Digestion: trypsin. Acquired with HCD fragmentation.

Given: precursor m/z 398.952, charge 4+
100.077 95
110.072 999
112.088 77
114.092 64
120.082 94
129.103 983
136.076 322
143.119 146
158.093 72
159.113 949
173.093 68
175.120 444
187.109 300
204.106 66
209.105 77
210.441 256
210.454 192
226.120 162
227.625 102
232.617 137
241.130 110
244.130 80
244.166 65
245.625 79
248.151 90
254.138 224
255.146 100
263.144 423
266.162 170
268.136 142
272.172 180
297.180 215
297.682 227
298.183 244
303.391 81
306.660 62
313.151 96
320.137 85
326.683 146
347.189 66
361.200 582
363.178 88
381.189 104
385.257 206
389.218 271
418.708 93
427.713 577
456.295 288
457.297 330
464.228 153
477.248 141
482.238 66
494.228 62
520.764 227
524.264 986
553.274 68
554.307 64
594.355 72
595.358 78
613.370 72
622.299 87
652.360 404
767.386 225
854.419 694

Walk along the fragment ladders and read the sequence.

The neutral mass calculated from the precursor m/z 398.952 and charge 4+ is 1591.779 Da.

Starting from water plus a proton (19.018), the y series reads from the C-terminus:
y1 175.120: +156.102 = R
y2 361.200: +186.080 = W
y3 524.264: +163.064 = Y
y4 652.360: +128.096 = K
y5 767.386: +115.026 = D
y6 854.419: +87.033 = S
From the final y ion to the full peptide (MH+): 738.37 = unidentified residues

b fragments, read from the N-terminus, starting with one proton (1.007):
b2 266.162: +265.155 = perhaps H + K (order unknown)
b3 381.189: +115.027 = D
b4 482.238: +101.049 = T
b5 553.274: +71.036 = A

Across the two ladders, b 553.274 to the complement of y 854.419: 186.10 = perhaps S + V (order unknown)

Result: {265.155}DTA{186.10}SDKYWR, incomplete where a mass is shown.

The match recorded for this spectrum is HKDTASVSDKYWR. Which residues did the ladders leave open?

HK weighs 265.154, for the gap of 265.155.
SV weighs 186.100, for the gap of 186.10.
The peptide's calculated mass is 1591.774 Da.

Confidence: 0.99
Marked peaks: 175.12 (y1); 361.20 (y2); 524.26 (y3); 652.36 (y4); 326.68 (y4²⁺); 767.39 (y5); 854.42 (y6); 427.71 (y6²⁺); 477.25 (y7²⁺); 520.76 (y8²⁺); 266.16 (b2); 381.19 (b3); 482.24 (b4); 553.27 (b5); 158.09 (y1-NH3); 418.71 (y6-H2O²⁺); 248.15 (b2-H2O); 363.18 (b3-H2O); 464.23 (b4-H2O); 232.62 (b4-H2O²⁺); 268.14 (b5-H2O²⁺); 622.30 (b6-H2O); 159.11 (int. SV-CO); 173.09 (int. TA); 187.11 (int. SV); 244.13 (int. KD); 494.23 (int. SDKY); 110.07 (H immonium); 112.09 (R-NH3 immonium); 136.08 (Y immonium)